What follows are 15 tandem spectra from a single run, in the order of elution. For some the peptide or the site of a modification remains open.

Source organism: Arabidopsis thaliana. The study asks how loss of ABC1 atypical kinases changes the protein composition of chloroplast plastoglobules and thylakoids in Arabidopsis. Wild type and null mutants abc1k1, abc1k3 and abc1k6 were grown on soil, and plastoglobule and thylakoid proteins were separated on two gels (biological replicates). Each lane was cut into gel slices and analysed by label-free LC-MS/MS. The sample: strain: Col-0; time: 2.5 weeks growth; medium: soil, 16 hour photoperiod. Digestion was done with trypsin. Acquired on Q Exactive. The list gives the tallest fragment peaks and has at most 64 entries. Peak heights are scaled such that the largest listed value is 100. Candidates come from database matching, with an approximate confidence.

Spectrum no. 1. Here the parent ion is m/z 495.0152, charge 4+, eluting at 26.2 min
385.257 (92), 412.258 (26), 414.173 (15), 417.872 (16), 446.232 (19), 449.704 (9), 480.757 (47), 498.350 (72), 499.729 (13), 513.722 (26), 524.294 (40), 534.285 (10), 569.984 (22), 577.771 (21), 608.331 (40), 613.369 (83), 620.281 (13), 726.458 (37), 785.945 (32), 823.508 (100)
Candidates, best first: {"GPDHPH[Carbamidomethyl]EAQKPLDLPIR": "45%", "GPDH[Carbamidomethyl]PHEAQKPLDLPIR": "15%", "GPDHPHE[Carbamidomethyl]AQKPLDLPIR": "5%", "something unlisted": "35%"}
Fragment annotation for the first candidate:
y3	385.257
y7^2	412.258
b7^2	414.173
b11^3	417.872
y16^4	480.757
b9^2	513.722
y13^3	524.294
y14^3	569.984
b10^2	577.771
y15^3	608.331
y5	613.369
internal-PH[Carbamidomethyl]EAQ	620.281
y6	726.458
y13^2	785.945
y7	823.508

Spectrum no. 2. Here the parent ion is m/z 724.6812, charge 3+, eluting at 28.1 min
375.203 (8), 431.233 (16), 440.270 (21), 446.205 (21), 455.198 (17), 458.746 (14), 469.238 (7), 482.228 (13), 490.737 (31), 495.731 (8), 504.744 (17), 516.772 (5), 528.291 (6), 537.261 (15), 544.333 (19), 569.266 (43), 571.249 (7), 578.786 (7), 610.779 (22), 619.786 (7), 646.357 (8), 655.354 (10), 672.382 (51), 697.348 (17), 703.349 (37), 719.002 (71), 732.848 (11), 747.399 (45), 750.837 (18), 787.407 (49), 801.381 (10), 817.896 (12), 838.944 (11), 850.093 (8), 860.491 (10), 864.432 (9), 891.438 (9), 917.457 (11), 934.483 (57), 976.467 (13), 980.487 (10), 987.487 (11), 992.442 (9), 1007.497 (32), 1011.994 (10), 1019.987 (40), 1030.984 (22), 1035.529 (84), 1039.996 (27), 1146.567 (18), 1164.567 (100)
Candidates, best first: {"HS[Formyl]GRPGGMTVETFDQLQQR": "20%", "HSGRPGGMT[Formyl]VETFDQLQQR": "10%", "something unlisted": "70%"}
Fragment annotation for the first candidate:
y3	431.233
b9-H2O^2	446.205
b9^2	455.198
y7-H2O^2	458.746
b10-H2O^2	495.731
b10^2	504.744
y4	544.333
b11^2	569.266
b12-H2O^2	610.779
b12^2	619.786
y5-NH3	655.354
y5	672.382
precursor-NH3^3	719.002
b14^2	750.837
y6	787.407
y7-NH3	917.457
y7	934.483
y8	1035.529
y9-H2O	1146.567
y9	1164.567

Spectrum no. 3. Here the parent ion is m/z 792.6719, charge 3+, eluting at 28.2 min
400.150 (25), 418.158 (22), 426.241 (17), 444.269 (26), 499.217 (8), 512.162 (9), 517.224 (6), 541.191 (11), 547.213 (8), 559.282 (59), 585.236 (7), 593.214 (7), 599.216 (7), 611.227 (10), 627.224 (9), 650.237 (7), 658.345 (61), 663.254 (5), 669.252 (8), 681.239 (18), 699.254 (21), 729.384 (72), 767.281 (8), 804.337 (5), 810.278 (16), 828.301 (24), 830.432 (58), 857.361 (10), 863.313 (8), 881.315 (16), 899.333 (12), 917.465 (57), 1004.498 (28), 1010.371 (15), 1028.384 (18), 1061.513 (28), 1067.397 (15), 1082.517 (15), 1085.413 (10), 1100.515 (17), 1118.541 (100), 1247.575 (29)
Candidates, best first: {"NSSEVSAEAETEGGSSTAVDEAPK + an aluminium ion in place of three protons (+23.958 Da) (site open)": "90%"}
Fragment annotation:
y4-H2O	426.241
b5	541.191
y5	559.282
y6	658.345
b7	699.254
y7	729.384
b8	828.301
y8	830.432
b9	899.333
y9	917.465
y10	1004.498
b10-H2O	1010.371
b10	1028.384
y11	1061.513
y12	1118.541
y13	1247.575

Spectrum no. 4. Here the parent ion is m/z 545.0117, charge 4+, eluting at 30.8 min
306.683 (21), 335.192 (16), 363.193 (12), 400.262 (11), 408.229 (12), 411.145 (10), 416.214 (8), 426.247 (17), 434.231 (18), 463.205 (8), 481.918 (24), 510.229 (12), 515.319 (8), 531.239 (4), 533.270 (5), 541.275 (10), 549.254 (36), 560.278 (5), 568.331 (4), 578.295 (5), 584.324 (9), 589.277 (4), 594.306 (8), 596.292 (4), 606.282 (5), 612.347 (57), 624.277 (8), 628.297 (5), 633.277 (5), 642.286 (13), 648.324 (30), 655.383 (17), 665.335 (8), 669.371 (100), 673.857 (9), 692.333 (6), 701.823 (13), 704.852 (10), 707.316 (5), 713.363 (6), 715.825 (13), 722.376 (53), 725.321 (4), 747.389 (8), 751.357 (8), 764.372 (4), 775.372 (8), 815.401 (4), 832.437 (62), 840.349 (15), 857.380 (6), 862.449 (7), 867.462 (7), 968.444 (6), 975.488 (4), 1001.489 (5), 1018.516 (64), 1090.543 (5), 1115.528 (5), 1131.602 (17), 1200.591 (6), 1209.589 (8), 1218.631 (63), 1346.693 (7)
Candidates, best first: {"ASDHVNTDKPW[Dioxidation]FVVDATDK": "85%", "something unlisted": "15%"}
Fragment annotation:
y3	363.193
y4-H2O	416.214
y4	434.231
b5	510.229
y5-H2O	531.239
y5	549.254
y10-H2O^2	596.292
b6	624.277
b11-H2O^2	633.277
b11^2	642.286
y6	648.324
b7-H2O	707.316
b12^2	715.825
b7	725.321
y7	747.389
b8	840.349
b9	968.444
y10	1209.589

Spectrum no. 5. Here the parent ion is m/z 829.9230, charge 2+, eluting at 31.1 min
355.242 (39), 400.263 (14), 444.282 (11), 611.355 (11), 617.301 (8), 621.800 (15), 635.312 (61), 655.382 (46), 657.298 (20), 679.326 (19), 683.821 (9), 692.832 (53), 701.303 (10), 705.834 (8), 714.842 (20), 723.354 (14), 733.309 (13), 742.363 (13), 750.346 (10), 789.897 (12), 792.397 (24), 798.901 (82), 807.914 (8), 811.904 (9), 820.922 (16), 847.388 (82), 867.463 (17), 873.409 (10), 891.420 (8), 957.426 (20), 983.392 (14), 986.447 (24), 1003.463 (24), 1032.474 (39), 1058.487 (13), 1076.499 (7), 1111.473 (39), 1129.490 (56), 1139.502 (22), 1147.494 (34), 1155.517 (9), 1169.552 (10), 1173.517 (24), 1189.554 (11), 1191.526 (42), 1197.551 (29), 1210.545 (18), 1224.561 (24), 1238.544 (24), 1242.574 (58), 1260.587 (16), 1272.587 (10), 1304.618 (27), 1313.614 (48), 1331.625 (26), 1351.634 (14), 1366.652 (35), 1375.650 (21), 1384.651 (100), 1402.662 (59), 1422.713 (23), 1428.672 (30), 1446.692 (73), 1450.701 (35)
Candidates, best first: {"LVAAIDGQPDPGGPTVK and an aluminium ion in place of three protons (+23.958 Da), position not fixed by the fragments": "90%"}
Fragment annotation:
y4	444.282
y7	655.382
y14-H2O^2	679.326
y15-H2O^2	714.842
precursor-H2O^2	820.922
y9-H2O	873.409
y9	891.420
b10-H2O	986.447
y11-H2O	1058.487
y11	1076.499
y12-H2O	1173.517
y12	1191.526
b13-H2O	1197.551
y13	1304.618
y14	1375.650
y15-H2O	1428.672
y15	1446.692

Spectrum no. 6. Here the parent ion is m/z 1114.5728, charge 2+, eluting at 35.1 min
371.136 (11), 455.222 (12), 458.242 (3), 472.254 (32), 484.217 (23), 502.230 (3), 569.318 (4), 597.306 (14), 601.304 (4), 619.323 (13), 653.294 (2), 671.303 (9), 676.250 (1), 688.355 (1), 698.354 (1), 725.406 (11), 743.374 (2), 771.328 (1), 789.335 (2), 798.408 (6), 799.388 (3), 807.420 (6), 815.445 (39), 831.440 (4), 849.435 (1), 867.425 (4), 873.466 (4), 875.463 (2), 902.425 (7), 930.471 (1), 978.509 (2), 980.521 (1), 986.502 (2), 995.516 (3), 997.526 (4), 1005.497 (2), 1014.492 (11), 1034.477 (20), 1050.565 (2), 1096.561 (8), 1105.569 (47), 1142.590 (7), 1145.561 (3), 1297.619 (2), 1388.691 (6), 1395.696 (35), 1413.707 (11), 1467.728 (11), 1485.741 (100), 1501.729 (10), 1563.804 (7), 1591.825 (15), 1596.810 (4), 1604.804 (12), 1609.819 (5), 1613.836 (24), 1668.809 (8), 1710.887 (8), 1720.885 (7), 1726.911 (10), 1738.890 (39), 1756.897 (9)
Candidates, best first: {"W[Oxidation]ADIIKPGSVNTDPVFPNNK": "40%", "something unlisted": "60%"}
Fragment annotation:
b3-H2O	371.136
y4-NH3	455.222
internal-VFPN	458.242
y4	472.254
b4-H2O	484.217
b4	502.230
b5-H2O	597.306
y5	619.323
b13-H2O^2	698.354
b6-H2O	725.406
y14^2	743.374
y15^2	807.420
y7	815.445
y8	930.471
y9-NH3	1014.492
precursor-H2O^2	1105.569
y10	1145.561
y13	1388.691
b13-H2O	1395.696
b13	1413.707
y14-H2O	1467.728
y14	1485.741
b15-H2O	1591.825
y15-NH3	1596.810
b15	1609.819
y15	1613.836
y16	1726.911
b16-H2O	1738.890
b16	1756.897

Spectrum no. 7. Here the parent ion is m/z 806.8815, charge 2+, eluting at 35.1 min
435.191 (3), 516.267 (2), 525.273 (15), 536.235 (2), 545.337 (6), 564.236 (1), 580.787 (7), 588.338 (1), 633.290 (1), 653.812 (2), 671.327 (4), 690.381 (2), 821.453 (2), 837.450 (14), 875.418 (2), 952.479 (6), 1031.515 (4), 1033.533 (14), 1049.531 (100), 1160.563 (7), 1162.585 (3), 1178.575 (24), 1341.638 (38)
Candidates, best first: unidentified

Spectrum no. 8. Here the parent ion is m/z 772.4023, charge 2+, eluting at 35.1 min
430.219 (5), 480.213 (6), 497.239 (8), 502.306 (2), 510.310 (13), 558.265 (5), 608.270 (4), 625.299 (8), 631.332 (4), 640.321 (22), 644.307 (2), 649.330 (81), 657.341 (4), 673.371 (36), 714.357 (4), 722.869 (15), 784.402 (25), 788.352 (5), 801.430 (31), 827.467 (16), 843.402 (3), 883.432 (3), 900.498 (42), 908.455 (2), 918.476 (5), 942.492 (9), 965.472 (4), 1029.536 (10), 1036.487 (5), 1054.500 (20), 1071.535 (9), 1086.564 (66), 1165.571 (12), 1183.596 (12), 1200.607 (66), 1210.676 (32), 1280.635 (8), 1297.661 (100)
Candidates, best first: {"VFPNGEVQYLH[Oxidation]PK": "40%", "VFPNGEVQYLHP[Oxidation]K": "25%", "something unlisted": "35%"}
Fragment annotation for the first candidate:
internal-PNGEV	497.239
y4	510.310
internal-PNGEVQ	625.299
b6	644.307
y11^2	649.330
y5	673.371
y12-NH3^2	714.357
y12^2	722.869
y6-NH3	784.402
y6	801.430
y7	900.498
y8	1029.536
y9	1086.564
y10	1200.607
y11-NH3	1280.635
y11	1297.661

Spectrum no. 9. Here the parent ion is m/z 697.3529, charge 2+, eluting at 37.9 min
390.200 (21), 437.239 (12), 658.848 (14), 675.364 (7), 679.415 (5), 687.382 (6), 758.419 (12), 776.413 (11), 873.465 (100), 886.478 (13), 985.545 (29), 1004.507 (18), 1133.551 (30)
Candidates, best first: {"IFEMPTGGAAIMR": "90%"}
Fragment annotation:
y9^2	437.239
y7	675.364
y8	776.413
y9	873.465
y10	1004.507
y11	1133.551

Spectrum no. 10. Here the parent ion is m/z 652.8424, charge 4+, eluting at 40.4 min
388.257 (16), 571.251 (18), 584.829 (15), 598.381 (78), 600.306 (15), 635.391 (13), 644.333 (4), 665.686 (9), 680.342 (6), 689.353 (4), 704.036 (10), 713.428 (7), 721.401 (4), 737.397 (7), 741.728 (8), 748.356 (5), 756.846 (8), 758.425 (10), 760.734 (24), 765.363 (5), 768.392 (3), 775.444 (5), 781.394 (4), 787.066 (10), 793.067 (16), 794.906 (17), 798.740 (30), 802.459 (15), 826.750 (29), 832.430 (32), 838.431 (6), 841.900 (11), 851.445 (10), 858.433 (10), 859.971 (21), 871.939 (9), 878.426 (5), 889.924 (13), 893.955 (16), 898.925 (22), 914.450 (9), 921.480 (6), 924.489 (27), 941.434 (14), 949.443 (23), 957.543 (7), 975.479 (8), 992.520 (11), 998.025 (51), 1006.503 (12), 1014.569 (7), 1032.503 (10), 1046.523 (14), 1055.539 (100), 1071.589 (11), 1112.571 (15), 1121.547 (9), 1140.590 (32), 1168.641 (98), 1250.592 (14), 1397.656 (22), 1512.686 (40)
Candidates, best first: {"ITNGLDFEDKLH[Carbamidomethyl]PGGPFDPLGLAK": "35%", "ITNGLDFEDK[Carbamidomethyl]LHPGGPFDPLGLAK": "35%", "something unlisted": "30%"}
Fragment annotation for the first candidate:
y4	388.257
internal-PGGPFD	571.251
y12^2	584.829
y18^3	665.686
y19^3	704.036
y7	713.428
y20^3	741.728
y21^3	760.734
y22^3	798.740
y15^2	802.459
y23^3	832.430
y16-NH3^2	851.445
y16^2	859.971
y17^2	924.489
y9	957.543
y18^2	998.025
y10	1014.569
y19-H2O^2	1046.523
y19^2	1055.539
y11	1071.589
y21^2	1140.590
y12	1168.641

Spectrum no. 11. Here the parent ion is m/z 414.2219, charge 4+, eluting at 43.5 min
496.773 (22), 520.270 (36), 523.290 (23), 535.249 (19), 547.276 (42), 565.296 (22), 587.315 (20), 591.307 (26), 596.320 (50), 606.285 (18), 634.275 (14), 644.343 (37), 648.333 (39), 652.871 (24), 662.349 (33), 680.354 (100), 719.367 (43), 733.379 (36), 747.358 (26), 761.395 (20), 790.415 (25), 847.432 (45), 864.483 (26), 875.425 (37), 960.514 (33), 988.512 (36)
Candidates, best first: {"FAMLGAAGAIAPEILGK with an aluminium ion in place of three protons (+23.958 Da); the site is not settled": "40%", "something unlisted": "60%"}
Fragment annotation:
y10^2	496.773
b5	520.270
y11-H2O^2	523.290
y5-H2O	565.296
y13-H2O^2	587.315
b6	591.307
y13^2	596.320
y14-NH3^2	644.343
y14^2	652.871
y6-H2O	662.349
y6	680.354
b8	719.367
y7-H2O	733.379
y8	864.483

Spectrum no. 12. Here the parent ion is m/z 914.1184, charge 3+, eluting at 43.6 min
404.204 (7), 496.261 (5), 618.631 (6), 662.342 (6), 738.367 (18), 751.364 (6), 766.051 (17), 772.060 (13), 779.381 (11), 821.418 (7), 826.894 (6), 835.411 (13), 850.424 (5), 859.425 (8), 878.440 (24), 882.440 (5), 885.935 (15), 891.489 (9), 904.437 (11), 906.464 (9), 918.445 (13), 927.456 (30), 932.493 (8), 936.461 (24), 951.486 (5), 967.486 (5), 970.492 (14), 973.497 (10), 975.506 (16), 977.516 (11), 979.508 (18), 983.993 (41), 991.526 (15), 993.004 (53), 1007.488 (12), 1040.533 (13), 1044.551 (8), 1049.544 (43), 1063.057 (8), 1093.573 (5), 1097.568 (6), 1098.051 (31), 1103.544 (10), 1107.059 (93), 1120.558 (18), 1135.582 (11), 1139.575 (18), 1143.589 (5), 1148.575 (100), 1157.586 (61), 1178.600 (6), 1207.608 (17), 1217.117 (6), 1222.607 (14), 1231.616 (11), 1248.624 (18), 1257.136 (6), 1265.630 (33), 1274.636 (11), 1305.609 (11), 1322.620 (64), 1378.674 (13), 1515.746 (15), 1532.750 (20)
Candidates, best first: {"GPLNNW[Oxidation]ATHLSDPLHTTIIDTFSSS": "55%", "GPLNNWATH[Oxidation]LSDPLHTTIIDTFSSS": "15%", "something unlisted": "30%"}
Fragment annotation for the first candidate:
b5	496.261
b7-H2O	751.364
b15-NH3^2	826.894
b15^2	835.411
b16^2	885.935
b17-H2O^2	927.456
b17^2	936.461
b18-H2O^2	983.993
b18^2	993.004
b9	1007.488
b19-H2O^2	1040.533
b19^2	1049.544
b20-H2O^2	1098.051
b10-NH3	1103.544
b20^2	1107.059
b10	1120.558
b21-H2O^2	1148.575
b21^2	1157.586
b11	1207.608
b22-NH3^2	1222.607
b23-H2O^2	1265.630
b23^2	1274.636
b12-NH3	1305.609
b12	1322.620
b14-NH3	1515.746
b14	1532.750

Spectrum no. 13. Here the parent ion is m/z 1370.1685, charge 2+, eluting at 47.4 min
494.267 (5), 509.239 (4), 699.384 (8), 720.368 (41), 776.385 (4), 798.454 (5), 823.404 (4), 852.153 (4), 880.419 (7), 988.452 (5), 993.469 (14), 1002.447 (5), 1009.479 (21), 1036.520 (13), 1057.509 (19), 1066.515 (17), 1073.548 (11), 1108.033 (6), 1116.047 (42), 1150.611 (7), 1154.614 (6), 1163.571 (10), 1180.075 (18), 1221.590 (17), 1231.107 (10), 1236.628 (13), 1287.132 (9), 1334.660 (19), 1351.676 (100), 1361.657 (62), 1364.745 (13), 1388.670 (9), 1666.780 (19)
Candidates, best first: {"GPFENLLQHLSDPW[Dioxidation]HNTIVQTFN": "40%", "something unlisted": "60%"}
Fragment annotation:
y4	509.239
b9	1036.520
b18-H2O^2	1057.509
b18^2	1066.515
y9	1073.548
b19^2	1116.047
b20^2	1180.075
b21-H2O^2	1221.590
b11	1236.628
b12-NH3	1334.660
b12	1351.676
precursor-NH3^2	1361.657
y11	1388.670
b14	1666.780

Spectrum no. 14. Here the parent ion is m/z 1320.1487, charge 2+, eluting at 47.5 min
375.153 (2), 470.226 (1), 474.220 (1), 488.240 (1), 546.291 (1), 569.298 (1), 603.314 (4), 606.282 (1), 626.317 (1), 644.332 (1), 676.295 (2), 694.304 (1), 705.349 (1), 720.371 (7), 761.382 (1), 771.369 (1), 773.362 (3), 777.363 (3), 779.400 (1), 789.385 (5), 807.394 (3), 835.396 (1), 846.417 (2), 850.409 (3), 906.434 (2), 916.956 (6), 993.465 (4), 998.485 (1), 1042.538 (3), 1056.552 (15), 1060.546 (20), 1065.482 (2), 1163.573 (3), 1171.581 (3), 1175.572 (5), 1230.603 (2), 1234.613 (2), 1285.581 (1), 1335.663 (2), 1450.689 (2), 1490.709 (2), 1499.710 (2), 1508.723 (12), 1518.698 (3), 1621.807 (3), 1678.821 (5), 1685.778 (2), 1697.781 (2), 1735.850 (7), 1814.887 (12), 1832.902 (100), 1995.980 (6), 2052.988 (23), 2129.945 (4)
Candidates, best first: {"LTGTDVGYPGGLWFDPLGW[Trp->Kynurenin]GSGSPAK": "70%", "LTGTDVGYPGGLW[Trp->Kynurenin]FDPLGWGSGSPAK": "10%", "something unlisted": "20%"}
Fragment annotation for the first candidate:
internal-TGTD	375.153
b5-H2O	470.226
b5	488.240
y6	546.291
b6-H2O	569.298
y7	603.314
b7-H2O	626.317
b7	644.332
a8	779.400
b8-H2O	789.385
b8	807.394
y9	850.409
y18^2	916.956
y19^2	998.485
y11-H2O	1042.538
y11	1060.546
y12	1175.572
y14-H2O	1490.709
y14	1508.723
y15	1621.807
y16	1678.821
y17	1735.850
y18-H2O	1814.887
y18	1832.902
y19	1995.980
y20	2052.988

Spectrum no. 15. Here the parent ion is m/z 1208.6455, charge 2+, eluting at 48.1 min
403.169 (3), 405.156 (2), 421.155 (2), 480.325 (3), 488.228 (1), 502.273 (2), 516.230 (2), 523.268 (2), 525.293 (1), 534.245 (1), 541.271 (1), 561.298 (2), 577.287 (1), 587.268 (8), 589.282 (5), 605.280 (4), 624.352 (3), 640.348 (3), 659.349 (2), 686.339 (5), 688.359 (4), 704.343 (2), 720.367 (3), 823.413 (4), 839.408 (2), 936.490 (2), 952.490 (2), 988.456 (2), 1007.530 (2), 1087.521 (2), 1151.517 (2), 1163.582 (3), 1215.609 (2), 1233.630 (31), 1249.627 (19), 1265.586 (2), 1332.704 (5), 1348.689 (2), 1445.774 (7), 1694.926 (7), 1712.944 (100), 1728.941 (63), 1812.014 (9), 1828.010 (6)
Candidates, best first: {"W[Dioxidation]AMLAVPGILVPEALGYGNWVK": "25%", "WAM[Dioxidation]LAVPGILVPEALGYGNWVK": "15%", "something unlisted": "60%"}
Fragment annotation for the first candidate:
b3	421.155
b4-H2O	516.230
b4	534.245
b5-H2O	587.268
b5	605.280
b6-H2O	686.339
b6	704.343
y7	823.413
y8	936.490
y9	1007.530
y11-H2O	1215.609
y11	1233.630
y12	1332.704
y13	1445.774
y16-H2O	1694.926
y16	1712.944
y17	1812.014